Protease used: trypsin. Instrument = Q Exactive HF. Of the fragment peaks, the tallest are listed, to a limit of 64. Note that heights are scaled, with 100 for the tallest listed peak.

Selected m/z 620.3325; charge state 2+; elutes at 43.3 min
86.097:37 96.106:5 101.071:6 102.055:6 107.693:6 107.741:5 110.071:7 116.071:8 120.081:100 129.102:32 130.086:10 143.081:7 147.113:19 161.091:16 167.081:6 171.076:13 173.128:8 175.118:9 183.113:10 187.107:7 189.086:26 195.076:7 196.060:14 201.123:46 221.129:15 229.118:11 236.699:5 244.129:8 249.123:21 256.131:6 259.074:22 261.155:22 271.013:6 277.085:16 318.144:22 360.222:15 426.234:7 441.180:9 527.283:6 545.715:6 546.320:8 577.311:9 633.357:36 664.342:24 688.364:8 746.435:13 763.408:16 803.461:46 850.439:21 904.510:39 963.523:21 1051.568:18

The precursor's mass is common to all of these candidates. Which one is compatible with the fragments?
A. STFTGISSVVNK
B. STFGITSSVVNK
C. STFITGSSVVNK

Option A. Tally of matched b and y ions: 10 for A, 8 for B and 8 for C.

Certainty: 0.99
Annotation:
* 147.113 = y1
* 261.155 = y2
* 360.222 = y3
* 546.320 = y5
* 633.357 = y6
* 746.435 = y7
* 803.461 = y8
* 904.510 = y9
* 1051.568 = y10
* 189.086 = b2
* 129.102 = y1-H2O
* 130.086 = y1-NH3
* 244.129 = y2-NH3
* 171.076 = b2-H2O
* 318.144 = b3-H2O
* 161.091 = a2
* 173.128 = int IS-CO
* 183.113 = int IS-H2O
* 187.107 = int SV
* 201.123 = int IS
* 221.129 = int TF-CO
* 249.123 = int TF
* 86.097 = imm L/I
* 120.081 = imm F
Looks chimeric with: EM[Oxidation]LSVSGTIMR, 2+, precursor 620.31. Ions: y1 175.118, b2 277.085, y5 577.311, y6 664.342, y7 763.408, y8 850.439, y9 963.523